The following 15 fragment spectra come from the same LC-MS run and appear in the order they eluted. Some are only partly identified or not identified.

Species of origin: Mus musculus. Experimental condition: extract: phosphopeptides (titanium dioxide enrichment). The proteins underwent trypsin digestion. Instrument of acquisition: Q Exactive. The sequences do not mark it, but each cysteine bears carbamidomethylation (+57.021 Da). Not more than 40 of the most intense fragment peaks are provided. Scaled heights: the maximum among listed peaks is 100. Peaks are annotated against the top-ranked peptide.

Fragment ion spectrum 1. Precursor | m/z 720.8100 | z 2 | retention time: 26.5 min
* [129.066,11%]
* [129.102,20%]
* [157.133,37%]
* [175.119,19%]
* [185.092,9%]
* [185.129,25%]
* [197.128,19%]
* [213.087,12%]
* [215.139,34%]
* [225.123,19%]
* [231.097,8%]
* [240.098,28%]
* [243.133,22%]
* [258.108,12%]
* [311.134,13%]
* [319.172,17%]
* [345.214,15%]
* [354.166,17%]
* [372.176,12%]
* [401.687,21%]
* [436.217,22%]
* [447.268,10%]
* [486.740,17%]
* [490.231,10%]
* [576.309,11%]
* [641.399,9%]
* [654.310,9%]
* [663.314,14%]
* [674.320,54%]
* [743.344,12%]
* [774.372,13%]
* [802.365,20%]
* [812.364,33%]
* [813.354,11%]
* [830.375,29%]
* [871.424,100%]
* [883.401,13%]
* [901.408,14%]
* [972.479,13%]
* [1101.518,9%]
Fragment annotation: 175.119 = y1 +R, 319.172 = y3 +GS, 490.231 = y5 +GN, 674.320 = y7 +PS, 185.129 = b2 +AL, 743.344 = y8-H3PO4, 372.176 = y8-H3PO4++, 830.375 = y9-H3PO4, 901.408 = y10-H3PO4, 157.133 = a2
Best match: ALEQASS(+79.97)PSGNGSR
How sure: confident
Molecular formula: C53H90N19O26P
Intensity explained: 29%
Protein: Three-prime repair exonuclease 1 (Trex1, Q91XB0)
Taxon: Mus musculus
Precursor neutral mass: 1439.605 Da
Residues whose order the peaks leave open: A1-L2, E3-S7, P8-S9, G10-N11, G12-S13

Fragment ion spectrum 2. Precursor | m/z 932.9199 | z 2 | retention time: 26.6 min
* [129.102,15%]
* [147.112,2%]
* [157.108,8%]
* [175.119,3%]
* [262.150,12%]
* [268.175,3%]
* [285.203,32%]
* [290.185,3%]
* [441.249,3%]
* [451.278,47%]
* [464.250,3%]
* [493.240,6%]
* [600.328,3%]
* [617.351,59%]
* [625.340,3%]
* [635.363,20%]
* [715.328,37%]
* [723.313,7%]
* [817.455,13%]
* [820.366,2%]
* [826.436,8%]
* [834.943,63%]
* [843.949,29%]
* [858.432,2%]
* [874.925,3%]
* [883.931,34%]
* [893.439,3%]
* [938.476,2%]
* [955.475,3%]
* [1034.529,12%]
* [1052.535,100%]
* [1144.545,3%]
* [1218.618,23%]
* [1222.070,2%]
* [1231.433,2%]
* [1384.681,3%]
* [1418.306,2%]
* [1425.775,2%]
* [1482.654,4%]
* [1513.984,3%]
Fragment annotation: 175.119 = y1 +R, 262.150 = y2 +S, 858.432 = y8, 955.475 = y9 +P, 1052.535 = y10 +P, 285.203 = b2 +RK, 157.108 = y1-H2O, 1034.529 = y10-H2O, 1218.618 = y12-H3PO4, 1482.654 = y14-H3PO4, 268.175 = b2-NH3, 451.278 = b4-H3PO4, 715.328 = b6-H3PO4, 883.931 = precursor-H3PO4++, 464.250 = int PPPTA
Best match: RKPS(+79.97)PS(+79.97)PPPPTATESR
How sure: probable
Molecular formula: C73H123N23O30P2
Intensity explained: 55%
Protein: SWI/SNF complex subunit SMARCC1 (Smarcc1, P97496)
Taxon: Mus musculus
Precursor neutral mass: 1863.825 Da
Residues whose order the peaks leave open: R1-K2, P3-S6, P9-E14

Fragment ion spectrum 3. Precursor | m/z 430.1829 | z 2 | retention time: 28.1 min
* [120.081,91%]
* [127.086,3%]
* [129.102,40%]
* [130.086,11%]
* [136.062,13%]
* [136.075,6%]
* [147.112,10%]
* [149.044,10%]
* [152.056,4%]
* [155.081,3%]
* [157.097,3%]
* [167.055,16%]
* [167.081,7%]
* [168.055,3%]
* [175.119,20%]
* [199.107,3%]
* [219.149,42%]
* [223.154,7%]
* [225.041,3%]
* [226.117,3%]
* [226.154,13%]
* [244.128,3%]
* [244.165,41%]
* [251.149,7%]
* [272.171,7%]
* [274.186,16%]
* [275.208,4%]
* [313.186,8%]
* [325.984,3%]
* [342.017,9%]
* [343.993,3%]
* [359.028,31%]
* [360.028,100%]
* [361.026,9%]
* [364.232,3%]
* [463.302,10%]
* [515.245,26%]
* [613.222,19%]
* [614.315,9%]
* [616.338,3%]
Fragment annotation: 147.112 = y1 +K, 244.165 = y2 +P, 613.222 = y5 +SDS(+79.97), 129.102 = y1-H2O, 130.086 = y1-NH3, 226.154 = y2-H2O, 313.186 = y3-H3PO4, 515.245 = y5-H3PO4, 614.315 = y6-H3PO4, 219.149 = a2, 120.081 = imm. F
Best match: FVSDS(+79.97)PK
How sure: likely
Lower-ranked matches: FVS(+79.97)DSPK - unlikely
The doubt is over which residue is modified.
Protein: Myosin phosphatase Rho-interacting protein (Mprip, Q5SWZ5)
Taxon: Mus musculus
Precursor neutral mass: 858.351 Da

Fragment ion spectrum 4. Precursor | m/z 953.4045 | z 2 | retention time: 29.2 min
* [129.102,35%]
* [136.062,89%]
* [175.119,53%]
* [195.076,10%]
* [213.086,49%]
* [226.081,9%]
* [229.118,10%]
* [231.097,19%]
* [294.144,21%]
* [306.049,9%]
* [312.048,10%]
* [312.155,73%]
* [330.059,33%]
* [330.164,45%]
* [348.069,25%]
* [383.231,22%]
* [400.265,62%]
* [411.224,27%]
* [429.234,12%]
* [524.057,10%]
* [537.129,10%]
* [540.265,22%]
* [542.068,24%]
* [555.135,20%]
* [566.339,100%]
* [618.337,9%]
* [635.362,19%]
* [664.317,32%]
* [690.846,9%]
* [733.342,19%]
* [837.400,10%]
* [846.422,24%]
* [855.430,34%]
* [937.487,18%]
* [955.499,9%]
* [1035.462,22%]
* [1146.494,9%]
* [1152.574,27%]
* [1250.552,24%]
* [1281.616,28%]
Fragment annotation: 175.119 = y1 +R, 400.265 = y3 +PK, 664.317 = y5 +PS(+79.97), 231.097 = b2 +ET, 330.164 = b3 +V, 429.234 = b4 +V, 566.339 = y5-H3PO4, 733.342 = y6-H3PO4, 1035.462 = y9-H3PO4, 1250.552 = y11-H3PO4, 213.086 = b2-H2O, 312.155 = b3-H2O, 411.224 = b4-H2O, 540.265 = b5-H2O, 229.118 = int VE
Best match: ETVVESQSSQS(+79.97)PS(+79.97)PKR
How sure: probable
Molecular formula: C71H122N22O35P2
Intensity explained: 52%
Protein: MKIAA3013 protein (Scaf11, Q6ZPE9)
Taxon: Mus musculus
Precursor neutral mass: 1904.794 Da
Residues whose order the peaks leave open: E1-T2, E5-S11, P12-S13, P14-K15

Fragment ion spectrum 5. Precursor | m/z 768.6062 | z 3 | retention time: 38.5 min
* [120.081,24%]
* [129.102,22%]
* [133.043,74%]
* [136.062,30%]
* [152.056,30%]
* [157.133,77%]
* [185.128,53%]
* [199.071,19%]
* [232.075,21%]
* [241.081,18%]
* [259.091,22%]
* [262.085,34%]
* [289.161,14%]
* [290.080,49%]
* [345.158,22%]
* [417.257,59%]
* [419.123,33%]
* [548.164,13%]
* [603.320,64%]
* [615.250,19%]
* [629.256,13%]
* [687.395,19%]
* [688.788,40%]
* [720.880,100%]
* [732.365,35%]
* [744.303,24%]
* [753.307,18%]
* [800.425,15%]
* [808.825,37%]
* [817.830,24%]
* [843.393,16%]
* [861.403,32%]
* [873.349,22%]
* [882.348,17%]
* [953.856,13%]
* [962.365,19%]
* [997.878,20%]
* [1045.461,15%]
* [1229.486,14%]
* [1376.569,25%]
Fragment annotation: 417.257 = y4, 603.320 = y6 +GE, 732.365 = y7 +E, 861.403 = y8 +E, 185.128 = b2 +IA, 345.158 = b3 +C, 129.102 = y1-H2O, 843.393 = y8-H2O, 1045.461 = y10-H3PO4, 157.133 = a2, 419.123 = int CEE, 548.164 = int CEEE, 120.081 = imm. F, 133.043 = imm. C(cam)
Best match: IACEEEFS(+79.97)DS(+79.97)DEEGEGGRK
How sure: probable
Molecular formula: C85H132N24O45P2S
Intensity explained: 44%
Protein: Histone deacetylase 1 (Hdac1, O09106)
Taxon: Mus musculus
Precursor neutral mass: 2302.797 Da
Residues whose order the peaks leave open: I1-A2, E4-D11, G14-E15, G16-K19

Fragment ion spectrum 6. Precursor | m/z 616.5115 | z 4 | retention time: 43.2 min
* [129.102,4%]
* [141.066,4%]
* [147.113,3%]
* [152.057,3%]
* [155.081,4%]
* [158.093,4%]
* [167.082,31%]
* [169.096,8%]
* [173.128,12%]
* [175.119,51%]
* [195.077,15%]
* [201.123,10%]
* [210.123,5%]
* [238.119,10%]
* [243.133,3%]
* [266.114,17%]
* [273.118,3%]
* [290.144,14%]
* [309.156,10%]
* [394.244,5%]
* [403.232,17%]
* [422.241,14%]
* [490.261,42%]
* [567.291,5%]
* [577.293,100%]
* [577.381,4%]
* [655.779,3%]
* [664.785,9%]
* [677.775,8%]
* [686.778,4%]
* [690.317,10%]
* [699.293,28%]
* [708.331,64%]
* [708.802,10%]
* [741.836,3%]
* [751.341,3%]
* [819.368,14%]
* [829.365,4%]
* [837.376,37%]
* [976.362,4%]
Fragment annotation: 175.119 = y1 +R, 290.144 = y2 +D, 403.232 = y3 +L, 490.261 = y4 +S, 577.293 = y5 +S, 708.331 = y6 +M, 837.376 = y7 +E, 158.093 = y1-NH3, 273.118 = y2-NH3, 690.317 = y6-H2O, 819.368 = y7-H2O, 141.066 = b2-H3PO4, 238.119 = b3-H3PO4, 309.156 = b4-H3PO4, 422.241 = b5-H3PO4, 664.785 = b15-H3PO4++, 829.365 = b18-H3PO4++, 169.096 = int PA, 173.128 = int SL-CO, 201.123 = int SL, 243.133 = int LE
Best match: AS(+79.97)PALGSGHHDGSGDSLEMSSLDR
How sure: confident
Molecular formula: C95H152N31O42PS
Intensity explained: 73%
Precursor neutral mass: 2462.017 Da
Residues whose order the peaks leave open: A1-L17

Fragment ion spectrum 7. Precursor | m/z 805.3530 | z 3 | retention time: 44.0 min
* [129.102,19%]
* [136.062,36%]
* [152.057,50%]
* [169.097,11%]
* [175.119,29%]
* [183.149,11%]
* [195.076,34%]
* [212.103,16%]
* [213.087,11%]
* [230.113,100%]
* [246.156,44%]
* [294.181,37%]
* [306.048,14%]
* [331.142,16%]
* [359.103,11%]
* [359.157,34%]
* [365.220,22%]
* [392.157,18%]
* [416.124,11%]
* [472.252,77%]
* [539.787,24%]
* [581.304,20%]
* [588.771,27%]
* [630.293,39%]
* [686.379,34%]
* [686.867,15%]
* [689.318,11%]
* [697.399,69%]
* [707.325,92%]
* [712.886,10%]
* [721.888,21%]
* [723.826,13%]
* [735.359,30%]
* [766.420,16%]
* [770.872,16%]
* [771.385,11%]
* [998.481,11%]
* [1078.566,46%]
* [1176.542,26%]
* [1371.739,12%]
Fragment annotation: 175.119 = y1 +R, 246.156 = y2 +A, 472.252 = y4 +PE, 697.399 = y6 +PK, 1176.542 = y10, 588.771 = y10++, 230.113 = b2 +TQ, 359.157 = b3 +E, 766.420 = y7-H3PO4, 1078.566 = y10-H3PO4, 539.787 = y10-H3PO4++, 630.293 = y11-H3PO4++, 735.359 = y13-H3PO4++, 770.872 = y14-H3PO4++, 212.103 = b2-H2O, 213.087 = b2-NH3, 169.097 = int AP, 331.142 = int CGI, 392.157 = int PLT(+79.97)
Best match: TQESCGIAPLT(+79.97)PSQS(+79.97)PKPEAR
How sure: confident
Molecular formula: C94H158N28O40P2S
Intensity explained: 57%
Protein: Heat shock 70 kDa protein 12B (Hspa12b, Q9CZJ2)
Taxon: Mus musculus
Precursor neutral mass: 2413.037 Da
Residues whose order the peaks leave open: T1-Q2, S4-T11, P12-S15, P16-K17, P18-E19

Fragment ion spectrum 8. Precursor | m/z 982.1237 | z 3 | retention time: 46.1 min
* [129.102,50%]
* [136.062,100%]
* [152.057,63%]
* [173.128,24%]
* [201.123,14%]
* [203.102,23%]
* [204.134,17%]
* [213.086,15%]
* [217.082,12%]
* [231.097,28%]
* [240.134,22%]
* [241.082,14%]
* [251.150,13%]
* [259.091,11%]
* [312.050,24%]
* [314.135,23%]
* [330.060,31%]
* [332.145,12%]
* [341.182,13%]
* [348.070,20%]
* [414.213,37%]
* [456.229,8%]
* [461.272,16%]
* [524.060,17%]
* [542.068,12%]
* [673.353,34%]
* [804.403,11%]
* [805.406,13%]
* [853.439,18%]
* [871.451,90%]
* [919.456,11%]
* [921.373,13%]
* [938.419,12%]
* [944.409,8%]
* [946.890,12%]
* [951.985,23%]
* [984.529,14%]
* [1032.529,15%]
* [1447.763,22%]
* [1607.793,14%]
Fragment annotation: 204.134 = y2 +GK, 461.272 = y4 +KE, 673.353 = y6 +PD, 871.451 = y8 +PT, 984.529 = y9 +I, 1447.763 = y14, 1607.793 = y15 +C, 804.403 = y15++, 951.985 = y18++ +PVV, 240.134 = b2 +(-17.03)-QK, 129.102 = y1-H2O, 853.439 = y8-H2O, 944.409 = b9-H3PO4, 314.135 = int TPD, 341.182 = int PDK, 456.229 = int CPVV
Best match: (-17.03)-QKSTSSS(+79.97)LCPVVCPTAGHIPTPDKEGK
How sure: unlikely
Lower-ranked matches: (-17.03)-QKS(+79.97)TSSSLCPVVCPTAGHIPTPDKEGK - unlikely; (-17.03)-QKSTSS(+79.97)SLCPVVCPTAGHIPTPDKEGK - unlikely; (-17.03)-QKSTS(+79.97)SSLCPVVCPTAGHIPTPDKEGK - unlikely
The doubt is over which residue is modified.
Precursor neutral mass: 2943.349 Da

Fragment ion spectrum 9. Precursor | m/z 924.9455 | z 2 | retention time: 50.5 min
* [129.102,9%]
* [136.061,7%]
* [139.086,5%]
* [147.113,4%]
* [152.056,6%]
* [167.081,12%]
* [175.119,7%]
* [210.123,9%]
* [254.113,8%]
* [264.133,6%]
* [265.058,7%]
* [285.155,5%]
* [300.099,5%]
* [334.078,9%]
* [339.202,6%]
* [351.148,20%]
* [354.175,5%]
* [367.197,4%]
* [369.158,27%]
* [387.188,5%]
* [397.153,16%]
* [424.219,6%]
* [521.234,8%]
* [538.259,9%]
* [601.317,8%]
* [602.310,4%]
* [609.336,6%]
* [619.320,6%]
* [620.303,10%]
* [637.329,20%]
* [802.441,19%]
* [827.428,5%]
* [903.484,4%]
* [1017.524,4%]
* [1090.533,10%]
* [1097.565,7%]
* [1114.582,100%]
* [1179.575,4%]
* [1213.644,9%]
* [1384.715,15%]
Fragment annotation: 175.119 = y1 +R, 802.441 = y8, 903.484 = y9 +T, 1017.524 = y10 +N, 1114.582 = y11 +P, 1213.644 = y12 +V, 1384.715 = y14 +GN, 265.058 = b2 +S(+79.97)P, 1097.565 = y11-NH3, 167.081 = b2-H3PO4, 254.113 = b3-H3PO4, 334.078 = b3-H2O, 367.197 = b4-H3PO4, 424.219 = b5-H3PO4, 538.259 = b6-H3PO4, 637.329 = b7-H3PO4, 285.155 = int LGN
Best match: S(+79.97)PSLGNVPNTPASTISAR
How sure: confident
Molecular formula: C74H126N23O30P
Intensity explained: 56%
Protein: Centrosomal protein of 170 kDa protein B (Cep170b, Q80U49)
Taxon: Mus musculus
Precursor neutral mass: 1847.876 Da
Residues whose order the peaks leave open: S1-P2, S3-L4, G5-N6, P11-A17

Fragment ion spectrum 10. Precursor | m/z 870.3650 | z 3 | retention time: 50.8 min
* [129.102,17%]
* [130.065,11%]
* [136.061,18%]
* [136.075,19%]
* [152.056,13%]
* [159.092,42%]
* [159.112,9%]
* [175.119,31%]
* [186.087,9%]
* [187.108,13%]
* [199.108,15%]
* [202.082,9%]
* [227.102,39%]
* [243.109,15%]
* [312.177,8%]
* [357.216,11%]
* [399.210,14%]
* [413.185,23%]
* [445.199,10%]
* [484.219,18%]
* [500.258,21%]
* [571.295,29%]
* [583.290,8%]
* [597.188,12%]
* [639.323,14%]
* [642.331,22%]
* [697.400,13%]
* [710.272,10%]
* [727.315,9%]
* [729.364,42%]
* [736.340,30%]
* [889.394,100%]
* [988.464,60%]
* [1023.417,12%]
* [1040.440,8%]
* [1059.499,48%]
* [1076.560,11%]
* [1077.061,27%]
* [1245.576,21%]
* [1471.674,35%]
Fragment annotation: 175.119 = y1 +R, 312.177 = y2 +H, 399.210 = y3 +S, 500.258 = y4 +T, 571.295 = y5 +A, 642.331 = y6 +A, 729.364 = y7 +S, 889.394 = y8 +C, 445.199 = y8++, 988.464 = y9 +V, 1059.499 = y10 +A, 1245.576 = y11 +W, 1471.674 = y13 +PE, 736.340 = y13++, 202.082 = b2 +SN, 1040.440 = b11-H3PO4, 186.087 = int NA, 199.108 = int PE-CO, 227.102 = int PE, 243.109 = int NAG, 413.185 = int PEW, 484.219 = int APEW, 583.290 = int PEWAV, 159.092 = imm. W
Best match: SNS(+79.97)DNNLNAGAPEWAVCSAATSHR
How sure: probable
Lower-ranked matches: S(+79.97)NSDNNLNAGAPEWAVCSAATSHR - unlikely
The doubt is over which residue is modified.
Molecular formula: C102H158N35O42PS
Intensity explained: 75%
Protein: SH3 and multiple ankyrin repeat domains protein 2 (Shank2, Q80Z38)
Taxon: Mus musculus
Precursor neutral mass: 2608.073 Da
Residues whose order the peaks leave open: S1-N2, S3-A11, P12-E13

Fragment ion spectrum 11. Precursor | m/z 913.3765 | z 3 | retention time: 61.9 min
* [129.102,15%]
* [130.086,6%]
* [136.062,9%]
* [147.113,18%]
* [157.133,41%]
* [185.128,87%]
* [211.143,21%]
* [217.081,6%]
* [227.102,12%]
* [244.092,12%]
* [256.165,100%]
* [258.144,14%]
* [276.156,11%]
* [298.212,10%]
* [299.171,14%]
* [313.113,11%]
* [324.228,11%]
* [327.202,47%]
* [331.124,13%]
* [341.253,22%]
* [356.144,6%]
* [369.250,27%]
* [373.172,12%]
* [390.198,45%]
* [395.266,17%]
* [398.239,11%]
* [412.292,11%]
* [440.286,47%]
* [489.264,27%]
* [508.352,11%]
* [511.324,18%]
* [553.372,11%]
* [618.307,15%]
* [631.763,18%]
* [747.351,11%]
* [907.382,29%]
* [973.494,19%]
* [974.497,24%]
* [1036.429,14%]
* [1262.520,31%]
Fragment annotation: 147.113 = y1 +K, 276.156 = y2 +E, 390.198 = y3 +N, 489.264 = y4 +V, 618.307 = y5 +E, 747.351 = y6 +E, 907.382 = y7 +C, 1036.429 = y8 +E, 1262.520 = y10 +PE, 631.763 = y10++, 185.128 = b2 +LA, 256.165 = b3 +A, 369.250 = b4 +L, 440.286 = b5 +A, 553.372 = b6 +L, 129.102 = y1-H2O, 130.086 = y1-NH3, 258.144 = y2-H2O, 373.172 = y3-NH3, 157.133 = a2, 341.253 = a4, 412.292 = a5, 217.081 = int SE, 227.102 = int PE, 244.092 = int EN, 298.212 = int LAL, 313.113 = int SEN-H2O, 327.202 = int AALA, 331.124 = int SEN, 356.144 = int PEE
Best match: LAALALAS(+79.97)SENSST(+79.97)PEECEEVNEK
How sure: unlikely
Lower-ranked matches: LAALALASSENSS(+79.97)T(+79.97)PEECEEVNEK - unlikely; LAALALASSENS(+79.97)ST(+79.97)PEECEEVNEK - unlikely; LAALALASS(+79.97)ENSST(+79.97)PEECEEVNEK - unlikely
The doubt is over which residue is modified.
Precursor neutral mass: 2737.108 Da

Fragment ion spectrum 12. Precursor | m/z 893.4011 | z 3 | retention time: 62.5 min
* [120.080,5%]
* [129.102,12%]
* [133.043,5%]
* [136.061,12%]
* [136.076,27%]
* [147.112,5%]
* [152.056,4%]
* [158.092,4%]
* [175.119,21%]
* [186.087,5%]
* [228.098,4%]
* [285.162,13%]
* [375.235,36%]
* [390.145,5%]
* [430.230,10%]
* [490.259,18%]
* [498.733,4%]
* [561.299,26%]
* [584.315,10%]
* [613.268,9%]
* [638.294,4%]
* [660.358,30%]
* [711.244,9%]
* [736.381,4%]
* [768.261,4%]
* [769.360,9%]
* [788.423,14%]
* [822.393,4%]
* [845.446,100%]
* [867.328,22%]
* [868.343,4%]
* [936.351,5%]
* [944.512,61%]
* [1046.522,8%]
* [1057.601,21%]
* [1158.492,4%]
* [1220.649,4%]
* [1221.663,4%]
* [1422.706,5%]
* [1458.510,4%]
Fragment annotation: 175.119 = y1 +R, 375.235 = y3 +SL, 490.259 = y4 +D, 561.299 = y5 +A, 660.358 = y6 +V, 788.423 = y7 +Q, 845.446 = y8 +G, 944.512 = y9 +V, 1057.601 = y10 +L, 1220.649 = y11 +Y, 1422.706 = y13 +SD, 285.162 = b2 +RQ, 711.244 = b6, 768.261 = b7 +G, 867.328 = b8 +V, 1458.510 = b14, 158.092 = y1-NH3, 613.268 = b6-H3PO4, 769.360 = b8-H3PO4, 936.351 = b9-H2O, 1158.492 = b12-H3PO4, 186.087 = int GQ, 390.145 = int SCAA, 133.043 = imm. C(cam), 136.076 = imm. Y
Best match: RQS(+79.97)SGDGVSCAASDYLVGQVADSLR
How sure: possible
Lower-ranked matches: RQSS(+79.97)GDGVSCAASDYLVGQVADSLR - possible
The doubt is over which residue is modified.
Precursor neutral mass: 2677.181 Da

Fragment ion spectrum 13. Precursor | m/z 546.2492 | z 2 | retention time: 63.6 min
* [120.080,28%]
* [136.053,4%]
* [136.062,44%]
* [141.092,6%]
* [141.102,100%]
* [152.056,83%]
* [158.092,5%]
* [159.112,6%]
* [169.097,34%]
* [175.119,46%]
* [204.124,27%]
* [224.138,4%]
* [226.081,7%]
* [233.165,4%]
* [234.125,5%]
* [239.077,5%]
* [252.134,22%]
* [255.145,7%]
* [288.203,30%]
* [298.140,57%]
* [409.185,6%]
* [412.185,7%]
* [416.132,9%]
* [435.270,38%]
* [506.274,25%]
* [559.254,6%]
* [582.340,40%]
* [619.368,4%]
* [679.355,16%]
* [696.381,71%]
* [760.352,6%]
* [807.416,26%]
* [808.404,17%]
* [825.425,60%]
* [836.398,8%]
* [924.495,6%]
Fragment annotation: 175.119 = y1 +R, 288.203 = y2 +L, 435.270 = y3 +F, 582.340 = y4 +F, 696.381 = y5 +N, 825.425 = y6 +E, 924.495 = y7 +V, 158.092 = y1-NH3, 679.355 = y5-NH3, 807.416 = y6-H2O, 808.404 = y6-NH3, 169.097 = b2-H3PO4, 298.140 = b3-H3PO4, 412.185 = b4-H3PO4, 559.254 = b5-H3PO4, 239.077 = a2, 409.185 = int NFF, 120.080 = imm. F
Best match: S(+79.97)VENFFLR
How sure: confident
Molecular formula: C47H71N12O16P
Intensity explained: 57%
Protein: SH3 and cysteine-rich domain-containing protein 2 (Stac2, Q8R1B0)
Taxon: Mus musculus
Precursor neutral mass: 1090.484 Da
Residues whose order the peaks leave open: none

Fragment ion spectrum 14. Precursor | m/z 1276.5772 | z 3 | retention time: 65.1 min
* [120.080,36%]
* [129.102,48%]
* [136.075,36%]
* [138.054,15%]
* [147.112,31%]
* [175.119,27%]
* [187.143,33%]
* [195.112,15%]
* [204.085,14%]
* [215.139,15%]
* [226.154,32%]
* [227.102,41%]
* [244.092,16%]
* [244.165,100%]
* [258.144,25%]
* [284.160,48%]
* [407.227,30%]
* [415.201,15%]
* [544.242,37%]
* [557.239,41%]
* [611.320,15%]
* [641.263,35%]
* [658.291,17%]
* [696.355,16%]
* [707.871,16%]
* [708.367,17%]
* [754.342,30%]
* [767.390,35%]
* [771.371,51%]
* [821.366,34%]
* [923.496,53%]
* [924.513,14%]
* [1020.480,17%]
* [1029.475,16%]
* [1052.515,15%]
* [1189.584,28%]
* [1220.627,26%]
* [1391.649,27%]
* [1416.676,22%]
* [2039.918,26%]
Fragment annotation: 147.112 = y1 +K, 244.165 = y2 +P, 407.227 = y3 +Y, 696.355 = y6 +STT, 767.390 = y7 +A, 1052.515 = y10 +EGV, 1189.584 = y11 +H, 1391.649 = y13 +SD, 2039.918 = y19, 1020.480 = y19++, 215.139 = b2 +TL, 129.102 = y1-H2O, 226.154 = y2-H2O, 284.160 = b3-H3PO4, 415.201 = b4-H3PO4, 544.242 = b5-H3PO4, 658.291 = b6-H3PO4, 771.371 = b7-H3PO4, 187.143 = a2, 244.092 = int EN, 258.144 = int VAS, 136.075 = imm. Y
Best match: TLS(+79.97)MENIQSLNAAYATSGPMYLSDHEGVASTTYPK
How sure: likely
Precursor neutral mass: 3826.710 Da

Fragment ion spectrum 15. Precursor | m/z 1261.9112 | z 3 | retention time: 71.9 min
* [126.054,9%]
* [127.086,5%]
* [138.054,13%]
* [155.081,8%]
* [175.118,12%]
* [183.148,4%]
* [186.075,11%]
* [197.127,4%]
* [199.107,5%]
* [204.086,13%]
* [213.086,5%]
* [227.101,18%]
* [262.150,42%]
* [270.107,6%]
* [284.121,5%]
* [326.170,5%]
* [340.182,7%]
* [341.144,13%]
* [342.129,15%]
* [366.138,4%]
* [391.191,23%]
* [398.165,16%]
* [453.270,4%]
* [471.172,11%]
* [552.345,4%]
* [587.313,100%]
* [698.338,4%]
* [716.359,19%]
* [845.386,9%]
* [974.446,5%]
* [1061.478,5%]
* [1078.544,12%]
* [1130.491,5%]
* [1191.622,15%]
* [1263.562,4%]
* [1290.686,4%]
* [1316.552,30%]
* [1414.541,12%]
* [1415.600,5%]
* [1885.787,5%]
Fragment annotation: 175.118 = y1 +R, 262.150 = y2 +S, 391.191 = y3 +E, 587.313 = y5 +PV, 716.359 = y6 +E, 845.386 = y7 +E, 974.446 = y8 +E, 1061.478 = y9 +S, 1414.541 = y12 +GES(+79.97), 197.127 = b2 +VP, 326.170 = b3 +E, 552.345 = b5 +LL, 1078.544 = b10, 1191.622 = b11 +L, 1290.686 = b12 +V, 698.338 = y6-H2O, 1130.491 = y10-H3PO4, 1316.552 = y12-H3PO4, 1885.787 = y17-H3PO4, 127.086 = int GP-CO, 155.081 = int GP, 199.107 = int PE-CO, 213.086 = int PD, 227.101 = int PE, 270.107 = int GPD, 284.121 = int GPE, 341.144 = int PDQ, 342.129 = int PED, 398.165 = int GPDQ, 453.270 = int PELL, 471.172 = int PEDE
Best match: VPELLGPEDQLVLGPDQPEDEVGES(+79.97)SEEEPVESR
How sure: likely
Lower-ranked matches: VPELLGPEDQLVLGPDQPEDEVGESS(+79.97)EEEPVESR - unlikely
The doubt is over which residue is modified.
Protein: Caveolae-associated protein 3 (Cavin3, Q91VJ2)
Taxon: Mus musculus
Precursor neutral mass: 3782.712 Da